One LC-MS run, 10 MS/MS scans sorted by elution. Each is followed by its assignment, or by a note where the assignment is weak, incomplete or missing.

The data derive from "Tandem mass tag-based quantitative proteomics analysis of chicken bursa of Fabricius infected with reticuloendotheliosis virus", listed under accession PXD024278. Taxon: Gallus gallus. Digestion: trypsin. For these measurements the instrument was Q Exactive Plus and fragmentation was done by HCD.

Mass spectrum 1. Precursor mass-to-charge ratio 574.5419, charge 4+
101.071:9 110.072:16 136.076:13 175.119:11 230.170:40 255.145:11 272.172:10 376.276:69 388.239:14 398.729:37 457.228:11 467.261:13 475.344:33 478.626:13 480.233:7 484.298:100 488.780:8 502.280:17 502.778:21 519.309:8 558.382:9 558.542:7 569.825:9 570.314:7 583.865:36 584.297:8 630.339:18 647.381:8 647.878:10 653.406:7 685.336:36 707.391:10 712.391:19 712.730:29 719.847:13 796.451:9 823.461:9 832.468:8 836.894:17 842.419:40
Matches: {"(tmt)-TRPPDHAYSDSTDM(ox)VK(tmt) via the M+1 peak": 0.99}
Peak identities: 110.072 -> immonium H; 136.076 -> immonium Y; 230.170 -> whole tag; 376.276 -> y1; 398.729 -> b5 2+; 457.228 -> b10 3+; 467.261 -> b6 2+; 475.344 -> y2; 502.778 -> b7 2+; 558.382 -> y3-CH4SO; 685.336 -> b10 2+; 719.847 -> b11-H2O 2+; 796.451 -> b5; 836.894 -> b13 2+

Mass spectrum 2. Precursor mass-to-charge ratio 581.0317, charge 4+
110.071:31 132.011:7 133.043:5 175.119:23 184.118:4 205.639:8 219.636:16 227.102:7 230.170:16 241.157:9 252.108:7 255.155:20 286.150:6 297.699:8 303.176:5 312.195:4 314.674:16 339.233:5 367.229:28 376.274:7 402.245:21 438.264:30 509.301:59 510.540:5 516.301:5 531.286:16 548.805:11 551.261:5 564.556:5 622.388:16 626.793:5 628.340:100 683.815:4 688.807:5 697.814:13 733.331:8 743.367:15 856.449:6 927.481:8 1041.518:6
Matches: {"(tmt)-HAAIC(cam)QGC(cam)H(ox)NAIDPEVQR": 0.70, "something unlisted": 0.30}
Peak identities: 110.071 -> immonium H; 133.043 -> immonium C(cam); 175.119 -> y1; 184.118 -> b1 2+; 219.636 -> b2 2+; 227.102 -> int. PE; 230.170 -> whole tag; 255.155 -> b3 2+; 286.150 -> y2-NH3; 303.176 -> y2; 314.674 -> y5 2+; 339.233 -> a1; 367.229 -> b1; 402.245 -> y3; 438.264 -> b2; 509.301 -> b3; 531.286 -> y4; 622.388 -> b4; 628.340 -> y5; 688.807 -> b10-H2O 2+; 697.814 -> b10 2+; 733.331 -> b11 2+; 743.367 -> y6; 856.449 -> y7; 927.481 -> y8

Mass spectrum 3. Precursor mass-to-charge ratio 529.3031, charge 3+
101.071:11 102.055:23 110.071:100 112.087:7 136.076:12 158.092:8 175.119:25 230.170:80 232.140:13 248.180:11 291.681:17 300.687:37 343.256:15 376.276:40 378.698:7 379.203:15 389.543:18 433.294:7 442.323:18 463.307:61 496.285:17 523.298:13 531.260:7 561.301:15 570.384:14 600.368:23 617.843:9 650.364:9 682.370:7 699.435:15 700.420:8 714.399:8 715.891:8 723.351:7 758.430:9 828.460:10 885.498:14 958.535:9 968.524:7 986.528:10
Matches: {"(tmt)-LVQEQ(deam)GTHSK(tmt)": 0.98}
Peak identities: 101.071 -> immonium Q; 102.055 -> immonium E; 110.071 -> immonium H; 230.170 -> whole tag; 291.681 -> y3-H2O 2+; 300.687 -> y3 2+; 343.256 -> b1; 376.276 -> y1; 442.323 -> b2; 463.307 -> y2; 523.298 -> prec-H2O 3+; 570.384 -> b3; 600.368 -> y3; 699.435 -> b4; 758.430 -> y5; 828.460 -> b5; 885.498 -> b6; 958.535 -> a7; 968.524 -> b7-H2O; 986.528 -> b7

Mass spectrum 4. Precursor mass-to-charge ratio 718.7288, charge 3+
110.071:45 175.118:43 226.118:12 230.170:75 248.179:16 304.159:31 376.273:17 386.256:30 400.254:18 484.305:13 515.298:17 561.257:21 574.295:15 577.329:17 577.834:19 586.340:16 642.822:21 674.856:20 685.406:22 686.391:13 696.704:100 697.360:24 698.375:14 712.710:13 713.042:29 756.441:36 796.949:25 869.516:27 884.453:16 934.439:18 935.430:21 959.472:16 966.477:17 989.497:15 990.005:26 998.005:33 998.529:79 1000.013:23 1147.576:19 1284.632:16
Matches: {"(tmt)-GVEAVAIHGGK(tmt)DQEER via the M+1 peak": 0.99}
Taxon: Gallus gallus
Peak identities: 110.071 -> immonium H; 175.118 -> y1; 230.170 -> whole tag; 304.159 -> y2; 386.256 -> b2; 515.298 -> b3; 561.257 -> y4; 574.295 -> y8 2+; 586.340 -> b4; 642.822 -> y9 2+; 685.406 -> b5; 712.710 -> prec-NH3 3+; 713.042 -> prec-NH3 3+ M+1; 756.441 -> b6; 796.949 -> b12 2+; 869.516 -> b7; 884.453 -> y14 2+; 990.005 -> b15 2+; 1147.576 -> y8; 1284.632 -> y9

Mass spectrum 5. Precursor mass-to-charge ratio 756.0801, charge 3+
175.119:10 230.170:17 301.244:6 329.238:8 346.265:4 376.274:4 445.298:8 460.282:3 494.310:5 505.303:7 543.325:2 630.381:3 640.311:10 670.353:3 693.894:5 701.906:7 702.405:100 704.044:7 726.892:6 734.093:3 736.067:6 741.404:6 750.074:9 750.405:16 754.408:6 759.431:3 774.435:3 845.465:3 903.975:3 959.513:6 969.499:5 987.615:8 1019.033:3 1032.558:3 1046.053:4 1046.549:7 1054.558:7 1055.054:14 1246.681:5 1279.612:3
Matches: {"(tmt)-VMLGETNPADSK(tmt)PGTIR with a sodium ion in place of a proton (+21.982 Da); the site is not settled": 0.40, "something unlisted": 0.60}
Peak identities: 175.119 -> y1; 230.170 -> whole tag; 301.244 -> a1; 329.238 -> b1; 460.282 -> b2; 494.310 -> y7 2+; 543.325 -> y5; 630.381 -> b4; 750.074 -> prec-H2O 3+; 750.405 -> prec-NH3 3+; 754.408 -> y12 2+; 759.431 -> b5; 903.975 -> y15 2+; 969.499 -> y16 2+; 987.615 -> y7; 1046.549 -> b16 2+; 1279.612 -> b10

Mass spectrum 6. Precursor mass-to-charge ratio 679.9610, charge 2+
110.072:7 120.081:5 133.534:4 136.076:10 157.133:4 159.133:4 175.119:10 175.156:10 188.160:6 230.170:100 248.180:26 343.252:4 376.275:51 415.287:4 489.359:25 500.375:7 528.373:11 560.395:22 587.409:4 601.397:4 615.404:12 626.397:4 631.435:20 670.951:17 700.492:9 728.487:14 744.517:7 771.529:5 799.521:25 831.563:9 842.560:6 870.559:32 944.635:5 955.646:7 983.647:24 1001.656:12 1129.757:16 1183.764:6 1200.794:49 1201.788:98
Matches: {"(tmt)-KGLSLAALK(tmt)": 0.50, "K(tmt)GLSLAALK(tmt)": 0.50}
Positional isomers that this scan does not fully resolve.
Peak identities (top candidate): 230.170 -> whole tag; 376.275 -> y1; 415.287 -> b2; 489.359 -> y2; 500.375 -> a3; 528.373 -> b3; 560.395 -> y3; 587.409 -> a4; 615.404 -> b4; 631.435 -> y4; 670.951 -> prec-H2O 2+; 700.492 -> a5; 728.487 -> b5; 744.517 -> y5; 771.529 -> a6; 799.521 -> b6; 831.563 -> y6; 870.559 -> b7; 944.635 -> y7; 955.646 -> a8; 983.647 -> b8; 1001.656 -> y8

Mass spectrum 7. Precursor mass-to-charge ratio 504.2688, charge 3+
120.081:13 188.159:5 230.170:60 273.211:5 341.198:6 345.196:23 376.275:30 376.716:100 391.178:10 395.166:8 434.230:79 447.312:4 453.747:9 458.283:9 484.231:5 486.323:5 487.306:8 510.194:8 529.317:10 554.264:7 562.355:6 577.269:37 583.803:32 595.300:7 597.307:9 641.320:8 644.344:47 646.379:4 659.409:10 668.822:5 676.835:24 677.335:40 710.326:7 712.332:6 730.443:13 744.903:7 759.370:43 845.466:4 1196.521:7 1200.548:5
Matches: {"(tmt)-DLADDAPWK(tmt) with a sodium ion in place of a proton (+21.982 Da); the site is not settled": 0.90}
Taxon: Gallus gallus
Peak identities: 230.170 -> whole tag; 345.196 -> b1; 376.275 -> y1; 434.230 -> y5 2+; 458.283 -> b2; 529.317 -> b3; 562.355 -> y2; 583.803 -> y8 2+; 644.344 -> b4; 659.409 -> y3; 730.443 -> y4

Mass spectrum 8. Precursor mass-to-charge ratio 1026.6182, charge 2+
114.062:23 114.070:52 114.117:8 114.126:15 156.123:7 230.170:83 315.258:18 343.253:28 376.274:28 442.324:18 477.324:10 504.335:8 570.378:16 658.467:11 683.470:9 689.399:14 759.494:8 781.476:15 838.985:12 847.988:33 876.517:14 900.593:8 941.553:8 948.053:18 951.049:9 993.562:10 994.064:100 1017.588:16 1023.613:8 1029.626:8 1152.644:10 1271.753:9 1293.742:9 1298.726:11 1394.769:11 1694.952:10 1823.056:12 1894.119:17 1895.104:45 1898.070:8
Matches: {"(tmt)-AK(tmt)LEELEAALQK(tmt) with a sodium ion in place of a proton (+21.982 Da); the site is not settled": 0.90}
Peak identities: 230.170 -> whole tag; 376.274 -> y1; 504.335 -> y2; 658.467 -> b2; 759.494 -> y5; 838.985 -> b11 2+; 876.517 -> y11 2+; 900.593 -> b4; 1023.613 -> y7; 1029.626 -> b5; 1152.644 -> y8; 1293.742 -> b7; 1394.769 -> y10

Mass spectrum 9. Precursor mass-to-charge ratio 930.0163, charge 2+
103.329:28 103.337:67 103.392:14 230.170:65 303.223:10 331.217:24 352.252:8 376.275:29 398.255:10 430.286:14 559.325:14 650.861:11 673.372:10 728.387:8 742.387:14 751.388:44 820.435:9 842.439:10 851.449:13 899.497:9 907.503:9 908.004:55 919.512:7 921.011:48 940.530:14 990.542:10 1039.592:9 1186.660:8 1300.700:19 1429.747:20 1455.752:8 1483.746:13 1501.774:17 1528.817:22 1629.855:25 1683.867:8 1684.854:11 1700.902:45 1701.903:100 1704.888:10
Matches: {"(tmt)-TVENFVALATGEK(tmt), carrying a sodium ion in place of a proton (+21.982 Da) at an undetermined site": 0.90}
Peak identities: 230.170 -> whole tag; 303.223 -> a1; 331.217 -> b1; 376.275 -> y1; 430.286 -> b2; 559.325 -> b3; 650.861 -> y10 2+; 673.372 -> b4; 820.435 -> b5; 919.512 -> b6; 921.011 -> prec-H2O 2+; 940.530 -> y7; 990.542 -> b7; 1039.592 -> y8; 1186.660 -> y9; 1300.700 -> y10; 1429.747 -> y11; 1483.746 -> b12; 1528.817 -> y12

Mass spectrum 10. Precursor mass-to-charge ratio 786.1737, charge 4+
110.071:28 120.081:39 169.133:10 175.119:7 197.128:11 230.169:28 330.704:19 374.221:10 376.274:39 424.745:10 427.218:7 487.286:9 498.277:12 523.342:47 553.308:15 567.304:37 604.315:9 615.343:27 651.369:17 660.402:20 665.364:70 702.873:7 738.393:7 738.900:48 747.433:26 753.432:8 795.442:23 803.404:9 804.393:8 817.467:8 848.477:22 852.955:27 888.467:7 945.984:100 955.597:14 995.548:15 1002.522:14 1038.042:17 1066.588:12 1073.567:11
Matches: {"(tmt)-EK(tmt)EQC(cam)PVFLDADLAAFTSHFK(tmt) via the M+1 peak": 0.98}
Taxon: Gallus gallus
Peak identities: 110.071 -> immonium H; 120.081 -> immonium F; 169.133 -> int. PV-CO; 197.128 -> int. PV; 230.169 -> whole tag; 330.704 -> y3 2+; 374.221 -> y4 2+; 376.274 -> y1; 424.745 -> y5 2+; 487.286 -> b4 2+; 498.277 -> y6 2+; 523.342 -> y2; 567.304 -> b5 2+; 660.402 -> y3; 665.364 -> b7 2+; 738.900 -> b8 2+; 747.433 -> y4; 795.442 -> b9 2+; 848.477 -> y5; 852.955 -> b10 2+; 888.467 -> b11 2+; 945.984 -> b12 2+; 995.548 -> y6; 1002.522 -> b13 2+; 1038.042 -> b14 2+; 1066.588 -> y7; 1073.567 -> b15 2+